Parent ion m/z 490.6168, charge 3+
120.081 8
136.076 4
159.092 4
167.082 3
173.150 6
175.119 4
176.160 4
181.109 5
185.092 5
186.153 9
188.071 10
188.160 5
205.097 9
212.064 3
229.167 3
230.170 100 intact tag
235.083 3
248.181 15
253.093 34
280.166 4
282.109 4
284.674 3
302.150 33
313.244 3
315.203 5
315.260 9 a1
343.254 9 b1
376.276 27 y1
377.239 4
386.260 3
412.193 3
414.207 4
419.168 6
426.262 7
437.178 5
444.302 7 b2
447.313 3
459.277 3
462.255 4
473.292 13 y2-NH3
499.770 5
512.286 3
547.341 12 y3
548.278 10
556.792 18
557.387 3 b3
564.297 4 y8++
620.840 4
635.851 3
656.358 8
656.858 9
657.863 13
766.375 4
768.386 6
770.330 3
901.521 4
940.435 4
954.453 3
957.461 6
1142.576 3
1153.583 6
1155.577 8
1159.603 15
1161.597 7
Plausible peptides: {"[TMT6plex]-LTITQDGNK[TMT6plex] plus a sodium ion in place of a proton (+21.982 Da), site not determined": 0.90}
From protein: Fatty acid-binding protein, intestinal (Fabp2, P55050); Species: Mus musculus; Precursor neutral mass: 1468.829 Da

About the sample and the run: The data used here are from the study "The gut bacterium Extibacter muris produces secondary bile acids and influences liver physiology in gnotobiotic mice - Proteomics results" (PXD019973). The sample comes from Mus musculus. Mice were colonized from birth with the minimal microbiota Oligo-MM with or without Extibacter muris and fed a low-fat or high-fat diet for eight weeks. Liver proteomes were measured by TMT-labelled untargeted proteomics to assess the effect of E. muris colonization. Recorded for this sample: material: liver. The protease used was trypsin. Run on Q Exactive HF.